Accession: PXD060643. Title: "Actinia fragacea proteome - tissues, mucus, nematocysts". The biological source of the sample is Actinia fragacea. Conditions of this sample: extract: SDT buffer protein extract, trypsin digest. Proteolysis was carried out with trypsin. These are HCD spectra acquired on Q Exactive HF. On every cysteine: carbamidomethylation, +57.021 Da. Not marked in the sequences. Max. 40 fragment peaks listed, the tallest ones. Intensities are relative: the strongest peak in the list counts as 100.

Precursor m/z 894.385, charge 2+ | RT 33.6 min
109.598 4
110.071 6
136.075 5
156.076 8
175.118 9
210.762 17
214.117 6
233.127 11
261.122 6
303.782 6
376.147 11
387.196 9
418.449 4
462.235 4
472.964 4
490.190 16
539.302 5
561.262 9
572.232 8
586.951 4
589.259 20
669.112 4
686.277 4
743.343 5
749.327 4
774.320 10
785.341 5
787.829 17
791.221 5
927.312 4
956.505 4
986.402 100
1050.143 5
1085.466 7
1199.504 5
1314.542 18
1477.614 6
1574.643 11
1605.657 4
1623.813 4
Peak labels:
y1 +R: 175.118
y3 +PD: 387.196
y6 +EEE: 774.320
y8 +PD: 986.402
y9 +V: 1085.466
y10 +N: 1199.504
y11 +D: 1314.542
y12 +Y: 1477.614
y13 +P: 1574.643
y13++: 787.829
b2 +VN: 214.117
b5 +PYD: 589.259
b5-NH3: 572.232
b6-NH3: 686.277
b7-NH3: 785.341
a5: 561.262
PY-CO internal: 233.127
PY internal: 261.122
PYD internal: 376.147
NPYD internal: 490.190
imm. Y: 136.075
Plausible peptides:
1. VNPYDNVPDEEEPDR, probability 99%
Modified residues: none | Chemical formula: C75H110N20O31 | Calculated monoisotopic mass: 1786.7646 Da | Explained intensity: 74% | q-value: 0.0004 | Protein: ARF GTPase-activating protein GIT2-like (LOC116297786, A0A6P8I2B2) | Protein positions: 571-585